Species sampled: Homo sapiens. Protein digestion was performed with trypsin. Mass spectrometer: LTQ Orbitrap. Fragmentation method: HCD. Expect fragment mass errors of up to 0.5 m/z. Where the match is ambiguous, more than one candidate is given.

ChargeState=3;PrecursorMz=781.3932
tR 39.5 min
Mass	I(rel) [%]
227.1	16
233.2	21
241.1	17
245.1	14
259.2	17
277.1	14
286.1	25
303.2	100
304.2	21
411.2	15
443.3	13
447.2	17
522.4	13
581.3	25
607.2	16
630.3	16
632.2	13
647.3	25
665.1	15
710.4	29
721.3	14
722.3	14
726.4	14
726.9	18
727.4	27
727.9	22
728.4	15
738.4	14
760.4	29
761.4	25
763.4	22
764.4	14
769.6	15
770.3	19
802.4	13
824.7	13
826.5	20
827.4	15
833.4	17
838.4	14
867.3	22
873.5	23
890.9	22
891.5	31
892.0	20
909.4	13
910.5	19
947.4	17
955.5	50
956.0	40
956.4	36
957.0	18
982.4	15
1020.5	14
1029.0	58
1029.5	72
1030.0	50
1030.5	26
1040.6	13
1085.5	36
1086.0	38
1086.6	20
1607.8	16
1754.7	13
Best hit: TALFEEISRSGELAQEYDKR
Reliability: secure
Mods: none | Share of listed intensity explained: 31% | Cleavages seen: 12 of 19 | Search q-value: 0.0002 | Order not shown by the fragments: T1-A2, R9-L13, Y17-D18, K19-R20
Interpreted peaks: 303.2 = y2, 581.3 = y4, 710.4 = y5, 838.4 = y6, 909.4 = y7, 726.4 = y12(2+), 770.3 = y13(2+), 826.5 = y14(2+), 890.9 = y15(2+), 955.5 = y16(2+), 1029.0 = y17(2+), 1086.0 = y18(2+), 286.1 = b3, 891.5 = b8